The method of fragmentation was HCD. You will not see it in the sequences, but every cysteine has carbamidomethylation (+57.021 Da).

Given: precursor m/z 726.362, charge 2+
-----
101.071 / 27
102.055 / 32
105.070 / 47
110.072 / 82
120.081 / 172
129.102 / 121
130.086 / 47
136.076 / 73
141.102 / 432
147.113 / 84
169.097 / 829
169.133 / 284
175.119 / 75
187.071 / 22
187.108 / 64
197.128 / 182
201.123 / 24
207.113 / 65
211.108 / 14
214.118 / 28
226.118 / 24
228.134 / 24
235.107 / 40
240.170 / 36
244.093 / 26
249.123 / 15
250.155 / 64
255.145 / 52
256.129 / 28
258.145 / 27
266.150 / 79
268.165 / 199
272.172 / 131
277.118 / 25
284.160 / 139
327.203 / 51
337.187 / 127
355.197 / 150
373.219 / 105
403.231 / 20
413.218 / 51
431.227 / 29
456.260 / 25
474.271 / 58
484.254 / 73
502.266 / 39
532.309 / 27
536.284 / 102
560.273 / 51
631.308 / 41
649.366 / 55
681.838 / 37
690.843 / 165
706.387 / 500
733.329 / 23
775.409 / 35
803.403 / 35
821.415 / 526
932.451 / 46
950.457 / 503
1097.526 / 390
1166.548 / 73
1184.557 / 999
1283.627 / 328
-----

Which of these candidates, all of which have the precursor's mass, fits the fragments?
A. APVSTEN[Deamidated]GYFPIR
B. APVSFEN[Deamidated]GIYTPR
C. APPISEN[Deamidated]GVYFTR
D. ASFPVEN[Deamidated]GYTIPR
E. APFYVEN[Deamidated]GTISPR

APVSFEN[Deamidated]GIYTPR, candidate B. Matched b and y ions stand at 8 for A, 17 for B, 5 for C, 9 for D and 5 for E.

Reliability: almost certain
Labelled peaks: 102.055 -> immonium E, 120.081 -> immonium F, 136.076 -> immonium Y, 141.102 -> a(2), 169.097 -> b(2), 169.133 -> internal PV-CO, 175.119 -> y(1), 187.108 -> internal VS, 197.128 -> internal PV, 207.113 -> internal SF-CO, 235.107 -> internal SF, 240.170 -> a(3), 249.123 -> internal FE-CO, 250.155 -> b(3)-H2O, 255.145 -> y(2)-NH3, 266.150 -> internal PVS-H2O, 268.165 -> b(3), 272.172 -> y(2), 277.118 -> internal FE, 284.160 -> internal PVS, 327.203 -> a(4), 337.187 -> b(4)-H2O, 355.197 -> b(4), 373.219 -> y(3), 431.227 -> internal PVSF, 474.271 -> a(5), 484.254 -> b(5)-H2O, 502.266 -> b(5), 536.284 -> y(4), 560.273 -> internal PVSFE, 631.308 -> b(6), 649.366 -> y(5), 681.838 -> y(12)-H2O++, 690.843 -> y(12)++, 706.387 -> y(6), 803.403 -> y(7)-H2O, 821.415 -> y(7), 932.451 -> y(8)-H2O, 950.457 -> y(8), 1097.526 -> y(9), 1166.548 -> y(10)-H2O, 1184.557 -> y(10), 1283.627 -> y(11)